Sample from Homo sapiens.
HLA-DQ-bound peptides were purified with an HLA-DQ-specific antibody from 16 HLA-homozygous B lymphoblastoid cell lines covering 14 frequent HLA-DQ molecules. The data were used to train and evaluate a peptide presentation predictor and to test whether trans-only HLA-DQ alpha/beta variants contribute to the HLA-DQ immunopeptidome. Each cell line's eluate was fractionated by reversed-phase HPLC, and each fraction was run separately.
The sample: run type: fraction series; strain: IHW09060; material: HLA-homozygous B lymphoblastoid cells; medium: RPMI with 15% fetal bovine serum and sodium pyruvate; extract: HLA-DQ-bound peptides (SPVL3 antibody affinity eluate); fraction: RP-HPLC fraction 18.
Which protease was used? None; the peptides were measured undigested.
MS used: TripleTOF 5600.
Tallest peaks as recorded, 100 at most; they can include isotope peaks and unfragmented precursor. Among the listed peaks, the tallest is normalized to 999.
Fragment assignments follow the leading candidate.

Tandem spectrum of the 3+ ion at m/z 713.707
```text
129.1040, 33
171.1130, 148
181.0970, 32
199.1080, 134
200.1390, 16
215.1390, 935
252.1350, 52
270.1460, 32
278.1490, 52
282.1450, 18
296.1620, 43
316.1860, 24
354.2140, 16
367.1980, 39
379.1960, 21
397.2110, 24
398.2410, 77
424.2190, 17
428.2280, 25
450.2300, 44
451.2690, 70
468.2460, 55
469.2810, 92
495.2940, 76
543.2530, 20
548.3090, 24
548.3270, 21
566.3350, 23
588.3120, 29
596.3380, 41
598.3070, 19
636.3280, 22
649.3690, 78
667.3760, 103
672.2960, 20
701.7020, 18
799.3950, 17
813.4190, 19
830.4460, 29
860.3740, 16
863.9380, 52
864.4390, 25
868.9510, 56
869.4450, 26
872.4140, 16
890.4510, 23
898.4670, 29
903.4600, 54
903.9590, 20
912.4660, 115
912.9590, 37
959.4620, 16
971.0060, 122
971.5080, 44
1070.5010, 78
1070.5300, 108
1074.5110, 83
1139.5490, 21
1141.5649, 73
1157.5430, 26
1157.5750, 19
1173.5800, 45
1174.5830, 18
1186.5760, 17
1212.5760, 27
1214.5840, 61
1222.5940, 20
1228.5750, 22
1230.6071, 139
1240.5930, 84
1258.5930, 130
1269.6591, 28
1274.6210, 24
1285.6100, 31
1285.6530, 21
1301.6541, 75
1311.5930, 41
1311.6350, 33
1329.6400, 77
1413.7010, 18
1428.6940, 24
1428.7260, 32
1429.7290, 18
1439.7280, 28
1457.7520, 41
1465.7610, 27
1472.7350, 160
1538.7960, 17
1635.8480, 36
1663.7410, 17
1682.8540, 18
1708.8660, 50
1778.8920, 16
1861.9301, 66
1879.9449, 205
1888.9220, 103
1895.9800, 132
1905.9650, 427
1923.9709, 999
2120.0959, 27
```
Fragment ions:
215.14,y2 +PV
316.19,y3 +T
830.45,y8
1074.51,y10 +ED
1173.58,y11 +V
1274.62,y12 +T
1472.74,y14 +PT
971.01,y19(2+)
199.11,b2 +TP
296.16,b3 +P
397.21,b4 +T
468.25,b5 +A
596.34,b6 +K
667.38,b7 +A
1465.76,b14
868.95,b17(2+) +VGD
912.47,b18(2+) +S
813.42,y8-17
1923.97,y19-17
181.10,b2-18
278.15,b3-18
379.20,b4-18
450.23,b5-18
649.37,b7-18
903.46,b18-18(2+)
171.11,a2
200.14,int. AK
252.14,int. PTA-18
270.15,int. PTA
367.20,int. PPTA
398.24,int. PTAK
428.23,int. DRVG
469.28,int. PTAKA
495.29,int. PPTAK
566.34,int. PPTAKA
869.45,b17(2+)+i
903.96,b18-18(2+)+i
912.96,b18(2+)+i
971.51,y19(2+)+i
1174.58,y11+i
Assignment: TPPTAKAPTTVEDRVGDSTPV
Assignment confidence: 99%
PTMs: none
Monoisotopic mass: 2138.0855 Da
Bond coverage: 14 of 20
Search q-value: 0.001
Protein's organism: Homo sapiens
Precursor neutral mass: 2138.099 Da